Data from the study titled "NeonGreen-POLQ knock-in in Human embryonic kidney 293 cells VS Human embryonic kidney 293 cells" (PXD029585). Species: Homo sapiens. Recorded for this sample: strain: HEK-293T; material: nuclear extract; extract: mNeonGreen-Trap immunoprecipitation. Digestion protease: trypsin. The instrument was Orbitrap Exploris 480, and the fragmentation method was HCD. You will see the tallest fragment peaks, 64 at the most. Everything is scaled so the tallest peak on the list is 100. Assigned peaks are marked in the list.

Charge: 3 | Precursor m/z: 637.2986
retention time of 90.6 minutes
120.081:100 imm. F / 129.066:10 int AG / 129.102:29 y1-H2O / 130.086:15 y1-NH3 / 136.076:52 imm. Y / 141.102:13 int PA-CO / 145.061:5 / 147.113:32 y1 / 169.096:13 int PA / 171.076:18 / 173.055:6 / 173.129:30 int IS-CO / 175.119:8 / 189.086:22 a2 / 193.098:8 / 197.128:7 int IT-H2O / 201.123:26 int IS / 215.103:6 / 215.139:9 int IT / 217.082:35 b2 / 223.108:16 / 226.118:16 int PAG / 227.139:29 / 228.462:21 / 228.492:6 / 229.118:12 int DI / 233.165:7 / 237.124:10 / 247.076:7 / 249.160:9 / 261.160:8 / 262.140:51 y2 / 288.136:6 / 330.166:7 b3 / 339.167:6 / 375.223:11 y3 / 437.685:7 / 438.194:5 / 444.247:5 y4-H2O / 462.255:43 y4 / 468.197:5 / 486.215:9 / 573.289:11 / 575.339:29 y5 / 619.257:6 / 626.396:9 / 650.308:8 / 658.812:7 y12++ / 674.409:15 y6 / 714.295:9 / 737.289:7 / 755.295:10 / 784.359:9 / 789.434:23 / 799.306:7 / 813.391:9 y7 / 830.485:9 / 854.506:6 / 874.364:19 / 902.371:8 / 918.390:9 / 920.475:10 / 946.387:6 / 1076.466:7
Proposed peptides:
#1 TDITYPAGFMDVISIDK with an aluminium ion in place of three protons (+23.958 Da) (unlocalised)	90%
Protein's organism: Homo sapiens